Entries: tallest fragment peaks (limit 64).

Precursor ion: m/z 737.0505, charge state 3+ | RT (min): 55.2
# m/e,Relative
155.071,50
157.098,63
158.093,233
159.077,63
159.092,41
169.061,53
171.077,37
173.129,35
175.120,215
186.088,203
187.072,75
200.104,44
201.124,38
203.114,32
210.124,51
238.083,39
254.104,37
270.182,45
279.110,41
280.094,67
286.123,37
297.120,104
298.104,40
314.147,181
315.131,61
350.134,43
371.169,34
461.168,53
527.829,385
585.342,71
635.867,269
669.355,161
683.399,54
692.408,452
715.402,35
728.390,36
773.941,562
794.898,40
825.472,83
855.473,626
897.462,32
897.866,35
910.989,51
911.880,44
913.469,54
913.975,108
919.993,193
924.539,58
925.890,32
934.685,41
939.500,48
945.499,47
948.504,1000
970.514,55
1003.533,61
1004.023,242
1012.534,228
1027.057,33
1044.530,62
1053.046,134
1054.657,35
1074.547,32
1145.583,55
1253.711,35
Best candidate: NAQGEYYLTDIVAAAVAQRR (prob. 99%)
Calculated mass: 2208.1287 Da; Mass error: +0.4 ppm; Share of listed intensity explained: 76%; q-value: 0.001; Species: Candidatus Nitrospira; Order not fixed by the main ion series: N1-A2, I11-R19
What each peak is: 175.12 y_1 | 1054.66 y_10 | 527.83 y_10 2+ | 585.34 y_11 2+ | 635.87 y_12 2+ | 692.41 y_13 2+ | 773.94 y_14 2+ | 855.47 y_15 2+ | 919.99 y_16 2+ | 948.50 y_17 2+ | 1012.53 y_18 2+ | 186.09 b_2 | 314.15 b_3 | 371.17 b_4 | 683.40 y_6-NH3 | 825.47 y_8-NH3 | 924.54 y_9-NH3 | 910.99 y_16-H2O 2+ | 939.50 y_17-H2O 2+ | 1003.53 y_18-H2O 2+ | 1004.02 y_18-NH3 2+ | 169.06 b_2-NH3 | 297.12 b_3-NH3 | 158.09 a_2 | 159.08 int. GE-CO | 187.07 int. GE | 200.10 int. AQ | 315.13 int. QGE | 350.13 int. GEY

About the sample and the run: Organism(s): Candidatus Nitrospira inopinata. Digestion: trypsin. Data were collected with HCD fragmentation on Q Exactive HF.